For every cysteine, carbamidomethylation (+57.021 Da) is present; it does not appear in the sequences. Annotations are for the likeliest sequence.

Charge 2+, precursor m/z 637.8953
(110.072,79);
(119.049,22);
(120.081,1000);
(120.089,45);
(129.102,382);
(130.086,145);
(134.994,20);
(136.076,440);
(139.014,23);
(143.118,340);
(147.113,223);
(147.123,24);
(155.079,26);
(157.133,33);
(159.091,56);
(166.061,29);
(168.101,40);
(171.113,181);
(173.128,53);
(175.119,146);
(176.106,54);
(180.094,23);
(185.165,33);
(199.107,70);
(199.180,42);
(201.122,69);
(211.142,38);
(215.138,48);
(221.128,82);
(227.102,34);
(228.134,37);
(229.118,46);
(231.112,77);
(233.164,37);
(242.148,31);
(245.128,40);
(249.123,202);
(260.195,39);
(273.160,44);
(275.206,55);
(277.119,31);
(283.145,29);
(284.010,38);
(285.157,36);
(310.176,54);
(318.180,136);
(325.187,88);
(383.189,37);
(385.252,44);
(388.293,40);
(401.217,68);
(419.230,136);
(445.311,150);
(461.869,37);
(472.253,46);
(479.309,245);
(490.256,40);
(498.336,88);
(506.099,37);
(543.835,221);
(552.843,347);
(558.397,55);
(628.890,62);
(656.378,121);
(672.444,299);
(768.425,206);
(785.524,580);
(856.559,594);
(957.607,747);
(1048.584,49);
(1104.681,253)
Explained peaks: immonium F = 120.081 | y1-H2O = 129.102 | y1-NH3 = 130.086 | a2 = 143.118 | y1 = 147.113 | b2 = 171.113 | internal FT-CO = 221.128 | internal IN = 228.134 | internal FT-H2O = 231.112 | internal FT = 249.123 | y2 = 275.206 | internal NLG = 285.157 | b3 = 318.180 | y3 = 388.293 | b4-H2O = 401.217 | b4 = 419.230 | y4 = 445.311 | b5-H2O = 472.253 | y9²⁺ = 479.309 | y10-H2O²⁺ = 543.835 | y10²⁺ = 552.843 | y5 = 558.397 | precursor-H2O²⁺ = 628.890 | y6 = 672.444 | y7 = 785.524 | y8 = 856.559 | y9 = 957.607 | y10 = 1104.681
Candidate: GLFTAINLGLKK
How sure: confident, 99%
Other candidates: none
Mods: none; Theoretical neutral mass: 1273.7758 Da; Share of listed intensity explained: 72%; Bonds covered: 10 of 11; Protein match: Sphingomyelin phosphodiesterase (SMPD1, P17405); Organism: Homo sapiens; Observed mass: 1273.776 Da

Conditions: This one is from Homo sapiens. Digestion of the proteins employed trypsin. The fragmentation method was HCD.